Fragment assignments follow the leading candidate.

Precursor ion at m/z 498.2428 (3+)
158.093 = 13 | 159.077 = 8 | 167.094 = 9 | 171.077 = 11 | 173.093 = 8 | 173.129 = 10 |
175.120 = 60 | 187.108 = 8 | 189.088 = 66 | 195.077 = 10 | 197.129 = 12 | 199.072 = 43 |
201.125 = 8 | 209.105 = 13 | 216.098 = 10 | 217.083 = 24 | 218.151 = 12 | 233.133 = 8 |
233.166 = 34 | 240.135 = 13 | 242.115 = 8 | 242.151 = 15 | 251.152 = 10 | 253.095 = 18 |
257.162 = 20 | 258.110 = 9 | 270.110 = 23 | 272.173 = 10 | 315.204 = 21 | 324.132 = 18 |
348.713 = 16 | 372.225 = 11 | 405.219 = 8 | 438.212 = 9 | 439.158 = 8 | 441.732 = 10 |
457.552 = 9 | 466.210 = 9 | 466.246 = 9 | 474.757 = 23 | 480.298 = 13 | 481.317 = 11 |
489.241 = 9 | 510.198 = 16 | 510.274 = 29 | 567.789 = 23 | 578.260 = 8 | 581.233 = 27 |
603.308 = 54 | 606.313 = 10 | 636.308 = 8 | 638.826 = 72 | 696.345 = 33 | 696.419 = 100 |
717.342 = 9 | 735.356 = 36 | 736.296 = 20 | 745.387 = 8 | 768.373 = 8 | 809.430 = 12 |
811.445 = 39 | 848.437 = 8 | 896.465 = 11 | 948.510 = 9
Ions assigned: y_2 = 218.151 | y_4 = 372.225 | y_7 = 696.419 | y_7++ = 348.713 | y_8 = 811.445 | y_9 = 948.510 | y_9++ = 474.757 | y_10++ = 510.274 | y_11++ = 567.789 | y_12++ = 603.308 | y_13++ = 638.826 | b_2 = 217.083 | y_2-NH3 = 201.125 | y_3-H2O = 257.162 | y_9-NH3++ = 466.246 | b_2-H2O = 199.072 | b_3-H2O = 270.110 | a_2 = 189.088 | int. TA = 173.093 | int. AH = 209.105 | int. HD = 253.095 | int. AAD = 258.110 | int. DAH = 324.132 | int. DAHD = 439.158
ID: DTAADAHDPARPGAK [99%]
Monoisotopic mass: 1491.7066 Da | Mass error: -0.0 ppm | Bond coverage: 9 of 14 | Source protein: Alpha-2-macroglobulin (A2M, Q7SIH1) | Location: 949-963 | Precursor neutral mass: 1491.707 Da | Specificity: one end was not made by the enzyme | Residues whose order the peaks leave open: D1-T2, P9-R11, P12-G13, A14-K15

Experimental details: Source organism: Homo sapiens. Experimental condition: strain: HSkMC; material: skeletal muscle cells; genotype: overexpression of Flag-tagged cFeimin; treatment: adenoviral infection; bait Flag-cFeimin; time: 48 h differentiation; extract: anti-Flag (DYKDDDK) agarose pull-down; fraction: gel region 50-75 kDa. The protease here was trypsin. Fragmentation: HCD; instrument: Orbitrap Fusion.